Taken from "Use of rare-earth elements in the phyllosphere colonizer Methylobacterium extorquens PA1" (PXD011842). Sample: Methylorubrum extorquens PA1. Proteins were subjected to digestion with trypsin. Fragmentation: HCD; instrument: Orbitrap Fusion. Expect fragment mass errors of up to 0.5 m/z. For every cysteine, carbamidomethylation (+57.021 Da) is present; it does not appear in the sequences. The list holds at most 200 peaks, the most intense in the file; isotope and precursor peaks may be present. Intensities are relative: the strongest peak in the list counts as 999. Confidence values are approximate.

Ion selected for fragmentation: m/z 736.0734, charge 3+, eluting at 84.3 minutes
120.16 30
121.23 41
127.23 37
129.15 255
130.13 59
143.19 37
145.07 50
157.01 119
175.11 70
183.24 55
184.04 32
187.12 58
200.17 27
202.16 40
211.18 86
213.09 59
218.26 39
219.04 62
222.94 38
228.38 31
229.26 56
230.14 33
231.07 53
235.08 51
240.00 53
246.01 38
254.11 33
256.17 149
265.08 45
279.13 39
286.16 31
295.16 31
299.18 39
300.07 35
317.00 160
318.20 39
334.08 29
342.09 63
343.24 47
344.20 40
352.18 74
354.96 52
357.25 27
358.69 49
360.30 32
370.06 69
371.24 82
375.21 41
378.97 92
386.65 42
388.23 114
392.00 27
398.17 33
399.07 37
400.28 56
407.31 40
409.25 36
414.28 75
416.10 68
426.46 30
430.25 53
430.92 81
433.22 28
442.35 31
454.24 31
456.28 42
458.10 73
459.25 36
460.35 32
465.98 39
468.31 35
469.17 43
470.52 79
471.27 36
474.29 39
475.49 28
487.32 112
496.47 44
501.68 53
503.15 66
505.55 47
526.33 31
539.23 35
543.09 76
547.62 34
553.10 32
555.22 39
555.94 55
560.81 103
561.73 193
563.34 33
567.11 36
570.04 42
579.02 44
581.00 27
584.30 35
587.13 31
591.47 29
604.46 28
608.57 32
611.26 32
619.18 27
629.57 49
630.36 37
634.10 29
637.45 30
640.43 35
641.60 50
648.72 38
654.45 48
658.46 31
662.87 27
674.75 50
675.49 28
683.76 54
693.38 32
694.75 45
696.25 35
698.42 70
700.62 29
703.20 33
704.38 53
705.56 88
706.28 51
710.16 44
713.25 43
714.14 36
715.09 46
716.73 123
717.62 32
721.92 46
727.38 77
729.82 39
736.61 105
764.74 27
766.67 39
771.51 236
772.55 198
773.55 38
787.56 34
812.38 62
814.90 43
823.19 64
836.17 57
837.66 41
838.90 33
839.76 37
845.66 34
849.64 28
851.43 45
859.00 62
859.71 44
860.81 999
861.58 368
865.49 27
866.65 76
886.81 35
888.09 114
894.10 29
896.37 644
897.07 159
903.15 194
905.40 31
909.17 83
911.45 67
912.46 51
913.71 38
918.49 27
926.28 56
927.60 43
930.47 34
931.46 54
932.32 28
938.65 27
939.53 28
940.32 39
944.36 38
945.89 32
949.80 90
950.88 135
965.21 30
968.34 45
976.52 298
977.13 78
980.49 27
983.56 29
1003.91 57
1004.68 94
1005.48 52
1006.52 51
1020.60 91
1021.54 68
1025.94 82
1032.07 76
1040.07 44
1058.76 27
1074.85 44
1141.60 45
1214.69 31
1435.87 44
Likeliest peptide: SGGDVAPGLRPSLLDPLFAPAR, probability 0.99
Modifications: none
Molecular formula: C99H160N28O29
Precursor error: +3.5 ppm
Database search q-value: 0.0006
Neutral mass: 2205.198 Da
Assignments: 860.81 y16^2+ | 896.37 y17^2+ | 771.51 y7 | 317.00 b4 | 897.07 b18^2+ | 157.01 y1-H2O | 888.09 b18-H2O^2+ | 388.23 a5 | 487.32 b6 | 414.28 y4 | 175.11 y1 | 145.07 b2 | 202.16 b3 | 584.30 b7 | 120.16 immonium F